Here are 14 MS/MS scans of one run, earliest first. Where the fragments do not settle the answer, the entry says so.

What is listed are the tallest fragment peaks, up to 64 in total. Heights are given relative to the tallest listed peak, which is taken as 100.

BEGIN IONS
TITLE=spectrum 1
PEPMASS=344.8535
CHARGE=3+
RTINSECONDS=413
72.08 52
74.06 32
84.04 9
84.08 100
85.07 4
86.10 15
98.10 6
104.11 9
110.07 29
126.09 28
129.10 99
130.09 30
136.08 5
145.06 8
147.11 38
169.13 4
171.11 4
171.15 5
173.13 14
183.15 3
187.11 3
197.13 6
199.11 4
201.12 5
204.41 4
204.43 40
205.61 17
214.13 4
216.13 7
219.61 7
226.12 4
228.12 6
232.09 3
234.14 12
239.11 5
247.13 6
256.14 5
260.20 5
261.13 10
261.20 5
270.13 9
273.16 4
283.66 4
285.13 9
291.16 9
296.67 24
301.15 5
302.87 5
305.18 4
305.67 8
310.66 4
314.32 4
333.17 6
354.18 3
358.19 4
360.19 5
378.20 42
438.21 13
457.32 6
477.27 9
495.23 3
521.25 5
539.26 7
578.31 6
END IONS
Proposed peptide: (ac)-KFHTVSGSK
Confidence in the match: 0.80
Could also be: K(ac)FHTVSGSK (confidence 0.05)
Taxon: Mus musculus
Neutral mass: 1031.539 Da
Labelled peaks for the leading candidate: 147.11 = y1, 74.06 = y1++, 234.14 = y2, 291.16 = y3, 378.20 = y4, 477.27 = y5, 578.31 = y6, 358.19 = y7++, 171.11 = b1, 228.12 = b3++, 129.10 = y1-H2O, 130.09 = y1-NH3, 216.13 = y2-H2O, 273.16 = y3-H2O, 360.19 = y4-H2O, 301.15 = b2-NH3, 438.21 = b3-NH3, 219.61 = b3-NH3++, 539.26 = b4-NH3, 270.13 = b4-NH3++, 232.09 = int SGS, 72.08 = Imm-V, 84.08 = Imm-K-NH3, 110.07 = Imm-H

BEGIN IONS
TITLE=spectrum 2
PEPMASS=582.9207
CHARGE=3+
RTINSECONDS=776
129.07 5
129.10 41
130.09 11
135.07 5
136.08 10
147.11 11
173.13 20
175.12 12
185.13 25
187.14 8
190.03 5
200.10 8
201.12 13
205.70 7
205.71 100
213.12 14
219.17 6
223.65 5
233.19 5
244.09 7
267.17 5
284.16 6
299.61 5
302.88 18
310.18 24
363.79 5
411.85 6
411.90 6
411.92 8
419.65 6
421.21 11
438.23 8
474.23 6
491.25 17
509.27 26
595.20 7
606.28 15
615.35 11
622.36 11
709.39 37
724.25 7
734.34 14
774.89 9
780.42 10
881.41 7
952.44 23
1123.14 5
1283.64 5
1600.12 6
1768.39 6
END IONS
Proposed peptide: LKNEGENEASLAQYK with an iron(III) ion in place of three protons (+52.911 Da); the site is not settled
Confidence in the match: 0.90
Taxon: Mus musculus
Neutral mass: 1745.740 Da
Labelled peaks: 147.11 = y1, 310.18 = y2, 438.23 = y3, 509.27 = y4, 622.36 = y5, 709.39 = y6, 780.42 = y7, 595.20 = b5, 724.25 = b6, 419.65 = b7++, 129.10 = y1-H2O, 130.09 = y1-NH3, 421.21 = y3-NH3, 136.08 = Imm-Y

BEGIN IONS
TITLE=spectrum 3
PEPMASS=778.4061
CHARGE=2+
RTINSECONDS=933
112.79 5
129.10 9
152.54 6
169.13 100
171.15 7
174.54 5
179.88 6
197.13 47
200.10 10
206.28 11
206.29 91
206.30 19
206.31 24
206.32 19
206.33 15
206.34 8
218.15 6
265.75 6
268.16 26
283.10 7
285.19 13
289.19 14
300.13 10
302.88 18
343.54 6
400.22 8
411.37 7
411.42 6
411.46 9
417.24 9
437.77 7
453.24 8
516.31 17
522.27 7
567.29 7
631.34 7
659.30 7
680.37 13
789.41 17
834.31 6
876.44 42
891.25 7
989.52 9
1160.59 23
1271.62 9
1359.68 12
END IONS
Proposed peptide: (+26)-AVAQGNLSSADVQAAK
Confidence in the match: 0.85
Modifications: an acetaldehyde adduct on the N-terminus
Bond coverage: 12 of 15
Taxon: Mus musculus
Neutral mass: 1554.798 Da
Labelled peaks: 218.15 = y2, 289.19 = y3, 417.24 = y4, 516.31 = y5, 631.34 = y6, 789.41 = y8, 876.44 = y9, 989.52 = y10, 1160.59 = y12, 1359.68 = y14, 197.13 = b2, 268.16 = b3, 453.24 = b5, 567.29 = b6, 680.37 = b7, 129.10 = y1-H2O, 400.22 = y4-NH3, 1271.62 = y13-NH3, 169.13 = a2, 200.10 = int AQ, 300.13 = int QGN

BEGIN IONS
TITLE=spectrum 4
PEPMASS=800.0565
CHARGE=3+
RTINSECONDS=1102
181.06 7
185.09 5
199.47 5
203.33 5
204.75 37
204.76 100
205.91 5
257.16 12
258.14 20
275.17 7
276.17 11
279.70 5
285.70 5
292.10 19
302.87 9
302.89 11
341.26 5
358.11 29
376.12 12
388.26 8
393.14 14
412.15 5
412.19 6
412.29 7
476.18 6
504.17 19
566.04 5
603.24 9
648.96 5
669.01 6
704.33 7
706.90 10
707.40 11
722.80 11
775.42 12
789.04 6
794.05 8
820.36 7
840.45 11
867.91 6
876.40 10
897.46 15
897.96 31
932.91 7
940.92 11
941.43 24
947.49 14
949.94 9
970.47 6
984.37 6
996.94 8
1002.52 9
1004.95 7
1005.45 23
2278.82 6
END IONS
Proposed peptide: QTM(ox)QVDEHARPQTTLEQ(deam)LQK
Confidence in the match: 0.45
Could also be: QTM(ox)QVDEHARPQ(deam)TTLEQLQK (confidence 0.35)
Neutral mass: 2397.148 Da
Labelled peaks for the leading candidate: 275.17 = y2, 388.26 = y3, 707.40 = y12++, 840.45 = y14++, 897.96 = y15++, 947.49 = y16++, 941.43 = b16++, 257.16 = y2-H2O, 258.14 = y2-NH3, 1002.52 = y17-H2O++, 867.91 = b15-H2O++, 932.91 = b16-NH3++, 794.05 = precursor-H2O+++

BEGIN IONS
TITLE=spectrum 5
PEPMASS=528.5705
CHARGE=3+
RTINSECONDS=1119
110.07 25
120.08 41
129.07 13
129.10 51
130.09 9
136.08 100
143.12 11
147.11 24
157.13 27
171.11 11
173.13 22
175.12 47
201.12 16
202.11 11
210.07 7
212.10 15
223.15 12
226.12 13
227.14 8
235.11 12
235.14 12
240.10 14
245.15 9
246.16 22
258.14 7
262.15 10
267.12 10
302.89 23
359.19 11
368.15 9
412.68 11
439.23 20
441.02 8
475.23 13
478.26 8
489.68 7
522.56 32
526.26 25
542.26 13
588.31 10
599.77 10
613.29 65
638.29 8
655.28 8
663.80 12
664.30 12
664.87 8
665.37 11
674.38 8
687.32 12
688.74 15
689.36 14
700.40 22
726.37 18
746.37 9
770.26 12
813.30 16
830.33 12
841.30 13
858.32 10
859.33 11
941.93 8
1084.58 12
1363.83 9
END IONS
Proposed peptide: QEQDTYALSSYTR and a sodium ion in place of a proton (+21.982 Da), position not fixed by the fragments
Confidence in the match: 0.90
Taxon: Mus musculus
Neutral mass: 1582.690 Da
Labelled peaks: 175.12 = y1, 439.23 = y3, 526.26 = y4, 613.29 = y5, 726.37 = y6, 599.77 = y10++, 663.80 = y11++, 858.32 = b7, 655.28 = y11-NH3++, 240.10 = b2-H2O, 368.15 = b3-H2O, 770.26 = b6-NH3, 841.30 = b7-NH3, 830.33 = a7, 522.56 = precursor-H2O+++, 359.19 = int ALSS, 136.08 = Imm-Y, 664.30 = y11++ isotope

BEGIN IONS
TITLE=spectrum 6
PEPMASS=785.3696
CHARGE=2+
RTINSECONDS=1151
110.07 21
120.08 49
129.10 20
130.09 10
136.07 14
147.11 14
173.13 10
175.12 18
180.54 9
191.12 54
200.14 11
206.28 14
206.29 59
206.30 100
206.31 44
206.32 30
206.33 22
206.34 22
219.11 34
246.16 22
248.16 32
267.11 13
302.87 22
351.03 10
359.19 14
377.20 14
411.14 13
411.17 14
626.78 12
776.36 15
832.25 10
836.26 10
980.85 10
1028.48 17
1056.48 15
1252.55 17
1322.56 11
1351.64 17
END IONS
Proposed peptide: AFVDSC(cam)LQLHETK with a sodium ion in place of a proton (+21.982 Da); the site is not settled
Confidence in the match: 0.90
Taxon: Mus musculus
Neutral mass: 1568.725 Da
Labelled peaks: 147.11 = y1, 248.16 = y2, 377.20 = y3, 1252.55 = y10, 626.78 = y10++, 1351.64 = y11, 219.11 = b2, 1056.48 = b9, 1322.56 = b11, 129.10 = y1-H2O, 130.09 = y1-NH3, 359.19 = y3-H2O, 191.12 = a2, 1028.48 = a9, 776.36 = precursor-H2O++, 110.07 = Imm-H, 120.08 = Imm-F

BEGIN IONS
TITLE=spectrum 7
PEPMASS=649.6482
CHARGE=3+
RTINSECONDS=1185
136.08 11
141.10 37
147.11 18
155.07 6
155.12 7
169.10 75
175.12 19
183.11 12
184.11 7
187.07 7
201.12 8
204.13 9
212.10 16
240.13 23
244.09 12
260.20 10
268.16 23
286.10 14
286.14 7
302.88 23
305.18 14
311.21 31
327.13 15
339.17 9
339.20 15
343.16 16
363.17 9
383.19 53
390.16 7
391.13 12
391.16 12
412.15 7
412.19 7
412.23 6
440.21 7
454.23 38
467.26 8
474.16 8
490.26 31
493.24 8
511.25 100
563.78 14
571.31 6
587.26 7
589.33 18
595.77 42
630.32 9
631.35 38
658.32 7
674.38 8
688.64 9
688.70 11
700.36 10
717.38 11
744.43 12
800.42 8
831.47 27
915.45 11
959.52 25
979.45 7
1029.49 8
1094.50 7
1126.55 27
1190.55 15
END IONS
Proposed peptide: (+26)-AAVDAGFVPNDM(ox)QVGQTGK
Confidence in the match: 0.90
Modifications: an acetaldehyde adduct on the N-terminus and oxidation on M12
Bond coverage: 14 of 18
Taxon: Mus musculus
Neutral mass: 1945.923 Da
Labelled peaks: 147.11 = y1, 204.13 = y2, 305.18 = y3, 490.26 = y5, 589.33 = y6, 717.38 = y7, 979.45 = y9, 1190.55 = y11, 595.77 = y11++, 169.10 = b2, 268.16 = b3, 383.19 = b4, 454.23 = b5, 511.25 = b6, 658.32 = b7, 700.36 = y7-NH3, 800.42 = y8-CH4SO, 915.45 = y9-CH4SO, 1029.49 = y10-CH4SO, 1126.55 = y11-CH4SO, 563.78 = y11-CH4SO++, 587.26 = y11-NH3++, 493.24 = b6-H2O, 141.10 = a2, 630.32 = a7, 184.11 = int PN-CO, 187.07 = int DA, 212.10 = int PN, 244.09 = int DAG, 286.14 = int AVD, 327.13 = int PND, 343.16 = int VDAG, 391.13 = int DM(ox)Q, 391.16 = int DAGF, 474.16 = int PNDM(ox)

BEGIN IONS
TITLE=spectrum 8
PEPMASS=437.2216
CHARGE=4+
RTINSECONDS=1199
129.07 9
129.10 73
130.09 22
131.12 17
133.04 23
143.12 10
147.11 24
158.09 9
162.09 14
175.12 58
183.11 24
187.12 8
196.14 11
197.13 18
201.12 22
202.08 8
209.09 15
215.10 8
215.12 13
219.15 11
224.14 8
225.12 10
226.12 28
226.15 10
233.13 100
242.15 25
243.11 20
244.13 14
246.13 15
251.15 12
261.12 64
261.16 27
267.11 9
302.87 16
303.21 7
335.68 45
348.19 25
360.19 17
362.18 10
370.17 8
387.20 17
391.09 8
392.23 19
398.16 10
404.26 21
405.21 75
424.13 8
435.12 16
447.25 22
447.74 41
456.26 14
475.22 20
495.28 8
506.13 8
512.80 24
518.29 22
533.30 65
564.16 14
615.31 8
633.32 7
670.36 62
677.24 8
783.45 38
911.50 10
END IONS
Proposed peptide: (ac)-AFVDSC(cam)LQLHETKR
Confidence in the match: 0.85
Modifications: acetylation on the N-terminus and carbamidomethylation on C6
Elemental formula: C75H120N22O24S
Bond coverage: 11 of 13
Taxon: Mus musculus
Neutral mass: 1744.857 Da
Labelled peaks: 175.12 = y1, 303.21 = y2, 404.26 = y3, 533.30 = y4, 670.36 = y5, 335.68 = y5++, 783.45 = y6, 392.23 = y6++, 911.50 = y7, 456.26 = y7++, 512.80 = y8++, 261.12 = b2, 360.19 = b3, 475.22 = b4, 158.09 = y1-NH3, 447.25 = y7-H2O++, 447.74 = y7-NH3++, 243.11 = b2-H2O, 233.13 = a2, 215.10 = int VD, 242.15 = int LQ, 251.15 = int LH, 267.11 = int HE, 133.04 = Imm-C(cam)

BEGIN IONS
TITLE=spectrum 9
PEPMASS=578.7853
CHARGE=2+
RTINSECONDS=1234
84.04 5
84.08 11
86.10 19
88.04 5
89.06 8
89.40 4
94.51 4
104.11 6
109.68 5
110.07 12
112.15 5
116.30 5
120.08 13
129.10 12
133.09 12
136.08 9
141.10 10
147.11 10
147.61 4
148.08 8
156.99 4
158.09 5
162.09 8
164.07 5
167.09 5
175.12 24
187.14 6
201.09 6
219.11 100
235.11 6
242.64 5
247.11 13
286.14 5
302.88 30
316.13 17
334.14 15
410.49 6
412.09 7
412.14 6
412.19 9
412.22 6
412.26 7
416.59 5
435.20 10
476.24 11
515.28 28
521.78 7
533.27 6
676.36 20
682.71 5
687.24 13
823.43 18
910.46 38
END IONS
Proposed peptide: (+26)-GYSFVTTAER
Confidence in the match: 0.80
Neutral mass: 1155.556 Da
Labelled peaks: 175.12 = y1, 476.24 = y4, 676.36 = y6, 823.43 = y7, 910.46 = y8, 84.04 = b1, 247.11 = b2, 334.14 = b3, 158.09 = y1-NH3, 316.13 = b3-H2O, 219.11 = a2, 201.09 = int AE, 235.11 = int SF, 120.08 = Imm-F, 136.08 = Imm-Y

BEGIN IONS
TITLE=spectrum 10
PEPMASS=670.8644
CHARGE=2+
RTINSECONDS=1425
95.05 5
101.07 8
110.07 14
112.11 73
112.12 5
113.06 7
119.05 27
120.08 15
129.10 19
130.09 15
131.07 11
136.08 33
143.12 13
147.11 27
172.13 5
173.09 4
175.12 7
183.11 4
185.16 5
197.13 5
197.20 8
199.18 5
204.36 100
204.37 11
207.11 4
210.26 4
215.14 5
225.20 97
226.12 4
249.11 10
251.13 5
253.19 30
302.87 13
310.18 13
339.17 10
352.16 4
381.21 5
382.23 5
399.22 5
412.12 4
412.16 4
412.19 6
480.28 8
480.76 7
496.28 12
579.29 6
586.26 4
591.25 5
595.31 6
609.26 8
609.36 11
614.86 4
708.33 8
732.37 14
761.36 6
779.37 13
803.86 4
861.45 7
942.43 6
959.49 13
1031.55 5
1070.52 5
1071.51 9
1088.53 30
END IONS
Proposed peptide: (+26)-IIENLHDVAYK
Confidence in the match: 0.85
Modifications: an acetaldehyde adduct on the N-terminus
Bond coverage: 9 of 10
Taxon: Mus musculus
Neutral mass: 1339.714 Da
Labelled peaks: 147.11 = y1, 310.18 = y2, 381.21 = y3, 480.28 = y4, 595.31 = y5, 732.37 = y6, 959.49 = y8, 1088.53 = y9, 253.19 = b2, 382.23 = b3, 496.28 = b4, 609.36 = b5, 861.45 = b7, 480.76 = b8++, 1031.55 = b9, 129.10 = y1-H2O, 130.09 = y1-NH3, 1070.52 = y9-H2O, 1071.51 = y9-NH3, 112.11 = a1, 225.20 = a2, 352.16 = int HDV, 110.07 = Imm-H, 136.08 = Imm-Y

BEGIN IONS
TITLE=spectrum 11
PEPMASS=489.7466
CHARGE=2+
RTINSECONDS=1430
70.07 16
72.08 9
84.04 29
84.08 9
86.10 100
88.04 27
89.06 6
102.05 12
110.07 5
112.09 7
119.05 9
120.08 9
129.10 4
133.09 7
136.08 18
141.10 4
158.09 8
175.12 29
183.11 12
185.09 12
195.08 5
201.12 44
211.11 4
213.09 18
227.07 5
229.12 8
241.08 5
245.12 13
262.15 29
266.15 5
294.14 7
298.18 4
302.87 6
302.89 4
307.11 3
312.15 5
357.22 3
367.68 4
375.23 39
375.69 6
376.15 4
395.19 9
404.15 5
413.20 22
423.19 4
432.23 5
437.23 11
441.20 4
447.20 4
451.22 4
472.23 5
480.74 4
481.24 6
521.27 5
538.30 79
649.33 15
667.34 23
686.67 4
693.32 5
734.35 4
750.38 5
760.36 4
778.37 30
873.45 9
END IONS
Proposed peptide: DLT(-h2o)EYLSR
Confidence in the match: 0.90
Modifications: dehydration on T3
Elemental formula: C43H67N11O15
Bond coverage: 7 of 7
Taxon: Mus musculus
Neutral mass: 977.479 Da
Labelled peaks: 175.12 = y1, 262.15 = y2, 375.23 = y3, 538.30 = y4, 667.34 = y5, 750.38 = y6, 375.69 = y6++, 432.23 = y7++, 229.12 = b2, 312.15 = b3, 441.20 = b4, 158.09 = y1-NH3, 245.12 = y2-NH3, 357.22 = y3-H2O, 521.27 = y4-NH3, 649.33 = y5-H2O, 211.11 = b2-H2O, 294.14 = b3-H2O, 423.19 = b4-H2O, 88.04 = a1, 201.12 = a2, 413.20 = a4, 480.74 = precursor-H2O++, 185.09 = int T(-h2o)E-CO, 195.08 = int T(-h2o)E-H2O, 213.09 = int T(-h2o)E, 376.15 = int T(-h2o)EY, 84.04 = Imm-E-H2O, 86.10 = Imm-L/I, 102.05 = Imm-E, 112.09 = Imm-R-NH3, 136.08 = Imm-Y

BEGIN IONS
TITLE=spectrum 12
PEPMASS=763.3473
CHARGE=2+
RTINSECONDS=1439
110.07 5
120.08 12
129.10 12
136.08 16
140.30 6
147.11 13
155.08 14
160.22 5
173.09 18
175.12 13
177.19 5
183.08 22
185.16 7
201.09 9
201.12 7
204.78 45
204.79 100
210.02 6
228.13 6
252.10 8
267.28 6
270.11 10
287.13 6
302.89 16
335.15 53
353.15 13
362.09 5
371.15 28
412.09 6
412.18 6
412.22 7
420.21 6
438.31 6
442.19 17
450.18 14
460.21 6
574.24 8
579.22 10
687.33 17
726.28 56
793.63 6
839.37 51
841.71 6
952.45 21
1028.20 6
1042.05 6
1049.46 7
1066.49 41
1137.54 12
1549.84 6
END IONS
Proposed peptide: (ac)-ASSTANLIFEDC(cam)R
Confidence in the match: 0.90
Modifications: acetylation on the N-terminus and carbamidomethylation on C12
Elemental formula: C63H100N18O24S
Bond coverage: 10 of 12
Taxon: Mus musculus
Neutral mass: 1524.680 Da
Labelled peaks: 175.12 = y1, 335.15 = y2, 450.18 = y3, 579.22 = y4, 726.28 = y5, 839.37 = y6, 952.45 = y7, 1066.49 = y8, 1137.54 = y9, 201.09 = b2, 460.21 = b5, 574.24 = b6, 687.33 = b7, 1049.46 = y8-NH3, 183.08 = b2-H2O, 270.11 = b3-H2O, 371.15 = b4-H2O, 442.19 = b5-H2O, 173.09 = a2, 228.13 = int NL, 287.13 = int TAN, 120.08 = Imm-F

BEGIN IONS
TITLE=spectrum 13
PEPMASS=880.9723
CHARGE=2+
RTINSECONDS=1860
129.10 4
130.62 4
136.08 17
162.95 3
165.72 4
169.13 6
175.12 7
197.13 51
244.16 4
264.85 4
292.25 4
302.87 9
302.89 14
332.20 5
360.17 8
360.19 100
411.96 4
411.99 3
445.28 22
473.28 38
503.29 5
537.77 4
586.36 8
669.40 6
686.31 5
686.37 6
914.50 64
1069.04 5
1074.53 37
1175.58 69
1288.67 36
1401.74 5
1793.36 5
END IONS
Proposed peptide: (+26)-LGYILTC(cam)PSNLGTGLR
Confidence in the match: 0.85
Modifications: an acetaldehyde adduct on the N-terminus and carbamidomethylation on C7
Bond coverage: 8 of 15
Neutral mass: 1759.930 Da
Labelled peaks: 175.12 = y1, 503.29 = y5, 914.50 = y9, 1074.53 = y10, 537.77 = y10++, 1175.58 = y11, 1288.67 = y12, 1401.74 = y13, 197.13 = b2, 360.19 = b3, 473.28 = b4, 586.36 = b5, 669.40 = b6-H2O, 169.13 = a2, 332.20 = a3, 445.28 = a4, 136.08 = Imm-Y

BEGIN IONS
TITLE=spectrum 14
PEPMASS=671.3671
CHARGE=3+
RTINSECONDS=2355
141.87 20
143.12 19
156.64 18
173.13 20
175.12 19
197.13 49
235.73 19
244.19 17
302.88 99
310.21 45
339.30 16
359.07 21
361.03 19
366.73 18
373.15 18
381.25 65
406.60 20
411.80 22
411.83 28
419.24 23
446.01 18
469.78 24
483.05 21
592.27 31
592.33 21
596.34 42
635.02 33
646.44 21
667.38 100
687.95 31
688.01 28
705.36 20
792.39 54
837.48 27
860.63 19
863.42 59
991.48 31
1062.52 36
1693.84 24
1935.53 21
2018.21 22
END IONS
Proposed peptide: (+26)-IGIASQALGIAQASLDC(cam)AVK
Confidence in the match: 0.90
Modifications: an acetaldehyde adduct on the N-terminus and carbamidomethylation on C17
Bond coverage: 12 of 19
Taxon: Mus musculus
Neutral mass: 2011.079 Da
Labelled peaks: 592.27 = y5, 705.36 = y6, 792.39 = y7, 863.42 = y8, 991.48 = y9, 1062.52 = y10, 197.13 = b2, 310.21 = b3, 381.25 = b4, 596.34 = b6, 667.38 = b7, 837.48 = b9

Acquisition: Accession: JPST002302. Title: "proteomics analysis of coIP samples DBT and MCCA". The sample material stems from Mus musculus. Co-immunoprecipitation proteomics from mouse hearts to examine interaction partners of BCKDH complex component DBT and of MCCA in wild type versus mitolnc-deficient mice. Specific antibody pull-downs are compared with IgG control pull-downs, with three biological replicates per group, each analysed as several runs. Digestion of the proteins employed trypsin. Instrument and fragmentation method: Q Exactive, HCD.